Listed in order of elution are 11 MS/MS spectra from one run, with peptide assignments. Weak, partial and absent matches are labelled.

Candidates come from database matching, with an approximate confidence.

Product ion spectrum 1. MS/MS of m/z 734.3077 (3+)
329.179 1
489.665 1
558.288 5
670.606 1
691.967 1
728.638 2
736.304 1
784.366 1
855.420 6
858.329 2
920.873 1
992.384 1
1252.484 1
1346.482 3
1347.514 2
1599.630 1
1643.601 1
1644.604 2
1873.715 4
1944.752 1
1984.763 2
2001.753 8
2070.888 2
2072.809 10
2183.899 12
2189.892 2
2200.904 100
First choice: KAEGTAPEAPAAESESTTEASE with a calcium ion in place of two protons (+37.947 Da); the site is not settled (tentative, 40%)
Peak identities: parent = 2200.90, y21 = 2072.81, y20 = 2001.75, b9 = 855.42, b6 = 558.29, y13 = 1346.48, y16 isotope = 1644.60, parent-NH3^3 = 728.64, b3 = 329.18, b8 = 784.37, y16 = 1643.60

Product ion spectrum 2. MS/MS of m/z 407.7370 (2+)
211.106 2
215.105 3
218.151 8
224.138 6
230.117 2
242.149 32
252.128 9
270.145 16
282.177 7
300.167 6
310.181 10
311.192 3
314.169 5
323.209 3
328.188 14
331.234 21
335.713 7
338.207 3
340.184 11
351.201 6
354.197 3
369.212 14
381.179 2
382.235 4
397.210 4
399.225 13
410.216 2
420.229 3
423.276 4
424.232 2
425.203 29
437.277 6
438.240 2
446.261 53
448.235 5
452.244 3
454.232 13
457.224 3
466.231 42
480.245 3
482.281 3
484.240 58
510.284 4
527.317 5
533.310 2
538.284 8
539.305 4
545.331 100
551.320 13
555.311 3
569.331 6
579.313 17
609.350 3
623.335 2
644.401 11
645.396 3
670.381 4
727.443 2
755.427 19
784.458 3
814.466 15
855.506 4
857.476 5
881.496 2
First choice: ST[-18.0106]VVDIAK (tentative, 60%); or S[-18.0106]TVVDIAK (doubtful, 25%)
Localization is not certain.
Peak identities (best match): y5 = 545.33, b5 = 484.24, y4 = 446.26, b5-H2O = 466.23, a3 = 242.15, y3 = 331.23, b6-H2O = 579.31, b3 = 270.15, parent = 814.47, b4 = 369.21, int VDI = 328.19, parent-NH3^2 = 399.23, y6 = 644.40, y2 = 218.15, b4-H2O = 351.20, y5-H2O = 527.32, int VVD = 314.17, int T[-18.0106]VVD = 397.21, int VD = 215.11, y7 = 727.44

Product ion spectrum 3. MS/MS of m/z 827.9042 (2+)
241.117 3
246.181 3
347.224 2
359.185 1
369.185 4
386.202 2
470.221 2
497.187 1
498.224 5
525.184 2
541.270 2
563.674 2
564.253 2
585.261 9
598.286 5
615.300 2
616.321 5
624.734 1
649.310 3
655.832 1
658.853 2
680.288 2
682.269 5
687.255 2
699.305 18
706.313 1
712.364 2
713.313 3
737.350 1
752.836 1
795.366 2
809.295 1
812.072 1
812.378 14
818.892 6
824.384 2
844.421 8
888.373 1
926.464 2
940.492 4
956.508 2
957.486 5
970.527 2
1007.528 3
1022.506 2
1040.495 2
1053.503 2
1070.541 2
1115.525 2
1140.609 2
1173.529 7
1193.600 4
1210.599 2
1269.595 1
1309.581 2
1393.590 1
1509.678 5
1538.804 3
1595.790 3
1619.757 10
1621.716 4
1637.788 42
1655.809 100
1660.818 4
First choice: QKETQDLLNSC[+47.9847]TVK (fairly confident, 90%)
Peak identities: y6 = 699.31, y7 = 812.38, y5 = 585.26, parent-H2O^2 = 818.89, y4 = 498.22, b5-NH3 = 598.29, y6-NH3 = 682.27, y2 = 246.18, b6-NH3 = 713.31, b5 = 615.30, b3 = 386.20, b9-NH3 = 1053.50, b9 = 1070.54, b8 = 956.51, b4-NH3 = 470.22, y9 = 1040.50, y7-NH3 = 795.37, y3 = 347.22, y11 = 1269.60

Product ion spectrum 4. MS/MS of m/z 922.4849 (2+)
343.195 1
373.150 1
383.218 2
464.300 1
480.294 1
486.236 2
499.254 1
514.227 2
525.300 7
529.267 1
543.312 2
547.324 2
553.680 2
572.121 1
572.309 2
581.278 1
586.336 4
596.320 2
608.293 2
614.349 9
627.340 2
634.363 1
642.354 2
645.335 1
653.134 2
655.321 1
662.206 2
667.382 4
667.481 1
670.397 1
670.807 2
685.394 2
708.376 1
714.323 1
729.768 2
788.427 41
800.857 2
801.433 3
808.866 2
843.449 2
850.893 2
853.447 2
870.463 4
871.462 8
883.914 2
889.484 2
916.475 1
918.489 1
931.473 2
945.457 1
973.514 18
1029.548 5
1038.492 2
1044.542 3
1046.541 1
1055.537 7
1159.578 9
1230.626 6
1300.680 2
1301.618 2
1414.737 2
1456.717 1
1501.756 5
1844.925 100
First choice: VSGVSIAAN[+0.9840]AGQPGSASTIR (confident, 99%)
Peak identities: y8 = 788.43, y10 = 973.51, b7 = 614.35, y12 = 1159.58, b10 = 871.46, b6-H2O = 525.30, y13 = 1230.63, y16 = 1501.76, b8-H2O = 667.38, y11 = 1044.54, b6 = 543.31, y15 = 1414.74, b10-H2O = 853.45, b8 = 685.39, y5 = 547.32, y9 = 916.48, b4 = 343.20, y6 = 634.36

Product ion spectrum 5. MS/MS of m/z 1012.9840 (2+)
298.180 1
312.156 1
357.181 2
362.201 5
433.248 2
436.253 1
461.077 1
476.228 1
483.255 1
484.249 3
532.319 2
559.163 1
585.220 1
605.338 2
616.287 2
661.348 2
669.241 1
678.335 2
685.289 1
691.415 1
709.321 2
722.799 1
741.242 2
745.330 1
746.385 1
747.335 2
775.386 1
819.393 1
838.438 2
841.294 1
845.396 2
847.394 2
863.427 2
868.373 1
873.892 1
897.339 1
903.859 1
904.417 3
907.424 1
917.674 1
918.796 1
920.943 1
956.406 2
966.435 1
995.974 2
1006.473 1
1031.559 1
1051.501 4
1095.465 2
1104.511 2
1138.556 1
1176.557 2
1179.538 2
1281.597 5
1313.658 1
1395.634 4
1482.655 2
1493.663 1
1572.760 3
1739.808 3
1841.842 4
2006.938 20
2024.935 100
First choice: ANTTLDETQFENEVASQK (fairly confident, 90%)
Peak identities: parent = 2024.94, y3 = 362.20, y9 = 1051.50, b5-NH3 = 484.25, y6 = 661.35, y5 = 532.32, b6 = 616.29, y4 = 433.25, b13 = 1493.66, b7 = 745.33, y7 = 775.39, y14^2 = 819.39, b5-H2O = 483.26

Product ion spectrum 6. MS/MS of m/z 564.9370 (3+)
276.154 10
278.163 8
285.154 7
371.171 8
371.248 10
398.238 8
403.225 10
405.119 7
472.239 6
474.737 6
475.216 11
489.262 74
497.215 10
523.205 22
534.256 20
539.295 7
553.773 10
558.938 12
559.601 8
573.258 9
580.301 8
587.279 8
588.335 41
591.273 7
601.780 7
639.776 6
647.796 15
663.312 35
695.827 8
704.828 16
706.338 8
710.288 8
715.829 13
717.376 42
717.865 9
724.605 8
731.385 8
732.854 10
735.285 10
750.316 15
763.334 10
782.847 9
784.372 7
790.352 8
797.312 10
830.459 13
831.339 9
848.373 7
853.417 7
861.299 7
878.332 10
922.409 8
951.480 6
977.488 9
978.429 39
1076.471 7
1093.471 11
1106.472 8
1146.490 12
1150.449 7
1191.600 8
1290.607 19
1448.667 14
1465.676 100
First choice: GAVGINDPDIEVNVEK, carrying an aluminium ion in place of three protons (+23.958 Da) at an undetermined site (fairly confident, 90%)
Peak identities: y13 = 1465.68, y4 = 489.26, y6 = 717.38, y5 = 588.34, y12^2 = 704.83, y7 = 830.46, parent-H2O^3 = 558.94, y2 = 276.15, b5 = 398.24, y12-H2O^2 = 695.83, b4 = 285.15, y10^2 = 591.27, y4-NH3 = 472.24, y11-NH3^2 = 639.78

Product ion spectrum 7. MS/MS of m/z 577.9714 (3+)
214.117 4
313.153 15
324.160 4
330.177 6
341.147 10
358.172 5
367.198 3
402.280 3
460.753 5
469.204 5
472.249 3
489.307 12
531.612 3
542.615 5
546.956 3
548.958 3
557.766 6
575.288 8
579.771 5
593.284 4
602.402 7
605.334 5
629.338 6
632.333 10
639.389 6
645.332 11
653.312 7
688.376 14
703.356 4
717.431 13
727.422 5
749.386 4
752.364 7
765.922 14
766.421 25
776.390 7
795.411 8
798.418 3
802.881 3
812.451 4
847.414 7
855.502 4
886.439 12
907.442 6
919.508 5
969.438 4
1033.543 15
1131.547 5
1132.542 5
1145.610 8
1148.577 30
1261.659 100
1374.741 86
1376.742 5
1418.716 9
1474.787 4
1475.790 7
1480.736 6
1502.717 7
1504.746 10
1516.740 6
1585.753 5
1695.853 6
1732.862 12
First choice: SNGVILDNW[+15.9949]DLSVKR (fairly confident, 90%)
Peak identities: y10 = 1261.66, y11 = 1374.74, y9 = 1148.58, y13^2 isotope = 766.42, y8 = 1033.54, y13^2 = 765.92, y6 = 717.43, y4 = 489.31, b4-NH3 = 341.15, b8-H2O = 795.41, y5 = 602.40, a4 = 330.18, b4 = 358.17, y9-NH3 isotope = 1132.54, y9-NH3 = 1131.55, y7 = 919.51, y3 = 402.28

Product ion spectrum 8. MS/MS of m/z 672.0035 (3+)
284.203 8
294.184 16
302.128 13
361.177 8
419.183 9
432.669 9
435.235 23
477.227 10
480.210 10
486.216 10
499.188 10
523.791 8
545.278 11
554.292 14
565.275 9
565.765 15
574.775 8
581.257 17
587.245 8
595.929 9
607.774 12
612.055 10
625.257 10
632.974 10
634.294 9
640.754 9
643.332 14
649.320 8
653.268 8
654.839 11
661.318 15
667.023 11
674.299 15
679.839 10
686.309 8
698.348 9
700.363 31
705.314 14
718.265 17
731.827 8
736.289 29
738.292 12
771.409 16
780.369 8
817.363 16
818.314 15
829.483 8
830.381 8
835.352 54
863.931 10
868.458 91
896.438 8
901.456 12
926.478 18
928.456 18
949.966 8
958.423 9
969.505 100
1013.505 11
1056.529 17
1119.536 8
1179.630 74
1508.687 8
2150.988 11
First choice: MAQ[+0.9840]TTSDVPITPAGVYSFK (leaning, 80%)
Peak identities: y9 = 969.51, y8 = 868.46, y11 = 1179.63, b8 = 835.35, y6 = 700.36, b7 = 736.29, b7-H2O = 718.27, y7 = 771.41, y2 = 294.18, b8-NH3 = 818.31

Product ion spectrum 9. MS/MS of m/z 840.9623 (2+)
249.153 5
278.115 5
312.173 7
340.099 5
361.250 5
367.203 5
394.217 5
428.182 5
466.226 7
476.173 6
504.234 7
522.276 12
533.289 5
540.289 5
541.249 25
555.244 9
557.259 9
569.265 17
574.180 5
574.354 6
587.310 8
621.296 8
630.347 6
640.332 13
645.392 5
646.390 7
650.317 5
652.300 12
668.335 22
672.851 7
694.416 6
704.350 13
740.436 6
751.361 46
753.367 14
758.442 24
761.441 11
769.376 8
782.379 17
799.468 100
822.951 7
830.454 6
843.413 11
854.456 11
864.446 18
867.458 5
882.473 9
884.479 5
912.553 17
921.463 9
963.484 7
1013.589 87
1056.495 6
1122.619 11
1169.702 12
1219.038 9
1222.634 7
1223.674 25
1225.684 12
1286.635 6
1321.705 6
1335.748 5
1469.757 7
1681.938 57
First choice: VLDDS[-18.0106]GVTIPGANVTLK (doubtful, 30%); or VLDD[-18.0106]SGVTIPGANVTLK (doubtful, 30%); or VLD[-18.0106]DSGVTIPGANVTLK (doubtful, 25%)
Localization is not certain.
Peak identities (best match): y8 = 799.47, y10 = 1013.59, b8-H2O = 751.36, b7 = 668.34, b9-H2O = 864.45, b6 = 569.27, y9 = 912.55, a7 = 640.33, y12 = 1169.70, b9 = 882.47, b8 = 769.38, y5 = 574.35, b7-H2O = 650.32, y3 = 361.25, y14-H2O = 1335.75, y6 = 645.39

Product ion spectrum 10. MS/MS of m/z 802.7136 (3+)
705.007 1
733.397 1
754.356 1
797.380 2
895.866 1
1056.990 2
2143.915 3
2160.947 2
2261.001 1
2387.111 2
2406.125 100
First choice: FFAENLGILDNNTADDAVTTVK with a potassium ion in place of a proton (+37.956 Da) (unlocalised) (tentative, 40%)
Peak identities: parent = 2406.13, b20-NH3 = 2143.92, b20 = 2160.95, y7 = 733.40

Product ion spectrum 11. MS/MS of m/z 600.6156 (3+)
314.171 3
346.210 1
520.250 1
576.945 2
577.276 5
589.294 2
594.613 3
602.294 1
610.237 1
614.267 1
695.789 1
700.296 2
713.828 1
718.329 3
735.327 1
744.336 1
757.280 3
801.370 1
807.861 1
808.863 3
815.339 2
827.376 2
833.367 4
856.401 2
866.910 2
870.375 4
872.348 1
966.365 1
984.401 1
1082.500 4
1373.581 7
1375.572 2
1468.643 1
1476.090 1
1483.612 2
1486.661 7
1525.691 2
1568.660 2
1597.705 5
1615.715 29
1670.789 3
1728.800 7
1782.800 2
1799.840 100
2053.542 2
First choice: ALELFELIDENEAAGK with a calcium ion in place of two protons (+37.947 Da); the site is not settled (fairly confident, 90%)
Peak identities: parent = 1799.84, y14 = 1615.72, y12 = 1373.58, y13 = 1486.66, y15 = 1728.80, y14-H2O = 1597.71, b9 = 1082.50, y8 = 833.37, y7 = 718.33, b3 = 314.17, parent-H2O^3 = 594.61, y6 = 589.29, y15-NH3^2 = 856.40, y8-H2O = 815.34, b13 = 1525.69, y13-H2O = 1468.64, y4 = 346.21, y13-NH3^2 = 735.33

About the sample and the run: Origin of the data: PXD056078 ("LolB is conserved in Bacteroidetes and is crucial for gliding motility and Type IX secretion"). Sample species: Flavobacterium johnsoniae. Digestion protease: trypsin. Recorded on timsTOF Pro.